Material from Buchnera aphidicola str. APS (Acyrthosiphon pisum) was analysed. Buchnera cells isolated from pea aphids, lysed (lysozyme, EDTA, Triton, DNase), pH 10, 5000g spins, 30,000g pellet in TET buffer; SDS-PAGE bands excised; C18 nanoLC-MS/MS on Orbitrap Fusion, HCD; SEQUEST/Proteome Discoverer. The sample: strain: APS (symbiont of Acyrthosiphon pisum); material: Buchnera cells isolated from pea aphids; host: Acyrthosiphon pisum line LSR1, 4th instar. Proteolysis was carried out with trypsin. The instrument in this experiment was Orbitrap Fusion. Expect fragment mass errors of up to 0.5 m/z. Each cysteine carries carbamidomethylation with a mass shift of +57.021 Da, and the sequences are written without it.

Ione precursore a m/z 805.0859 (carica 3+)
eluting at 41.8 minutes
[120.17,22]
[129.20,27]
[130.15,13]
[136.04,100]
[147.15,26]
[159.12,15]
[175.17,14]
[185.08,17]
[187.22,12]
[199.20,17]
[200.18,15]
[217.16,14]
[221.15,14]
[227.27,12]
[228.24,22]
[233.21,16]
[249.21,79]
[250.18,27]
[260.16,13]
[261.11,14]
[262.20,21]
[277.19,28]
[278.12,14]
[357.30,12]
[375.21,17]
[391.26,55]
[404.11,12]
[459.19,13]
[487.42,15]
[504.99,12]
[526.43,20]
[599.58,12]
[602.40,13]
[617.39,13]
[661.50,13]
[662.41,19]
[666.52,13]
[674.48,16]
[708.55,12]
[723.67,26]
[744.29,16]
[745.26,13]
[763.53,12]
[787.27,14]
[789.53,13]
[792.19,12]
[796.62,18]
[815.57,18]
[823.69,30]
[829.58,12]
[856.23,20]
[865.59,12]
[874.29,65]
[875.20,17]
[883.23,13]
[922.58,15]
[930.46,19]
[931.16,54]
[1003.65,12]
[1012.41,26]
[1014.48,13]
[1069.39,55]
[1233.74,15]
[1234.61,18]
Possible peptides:
1. YLNYLTSINSTNHEYINIIK, 0.99
Modifications: none
Theoretical neutral mass: 2412.2325 Da
Precursor mass error: +1.4 ppm
Matched intensity: 41%
Bond coverage: 11 of 19
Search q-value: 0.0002
Protein match: Periplasmic chaperone PpiD (ppiD, P57550)
Observed mass: 2412.236 Da
Labelled peaks: imm. Y at 136.04, a2 at 249.21, y15++ at 874.29, b3 at 391.26, y18++ at 1069.39, y14++ at 823.69, b2 at 277.19, y1-H2O at 129.20, y12++ at 723.67, y1 at 147.15, y16++ at 930.46, y4 at 487.42, y2 at 260.16, y11++ at 666.52, y6 at 763.53